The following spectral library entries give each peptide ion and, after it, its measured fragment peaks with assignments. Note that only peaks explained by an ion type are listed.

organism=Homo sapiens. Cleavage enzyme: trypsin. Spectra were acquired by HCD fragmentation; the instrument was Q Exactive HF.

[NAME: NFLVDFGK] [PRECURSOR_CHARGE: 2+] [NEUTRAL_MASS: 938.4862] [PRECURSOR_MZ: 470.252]
#m/z, abundance (%), ion
120.0811, 100, imm(F)
129.1028, 21, y1-18
130.0863, 9, y1-17
147.1131, 10, y1
204.1350, 23, y2
234.1233, 46, a2
328.1875, 9, int LVD
351.2049, 41, y3
375.2071, 6, b3
466.2326, 27, y4
565.2987, 36, y5
678.3794, 38, y6
END
ID confidence: 0.99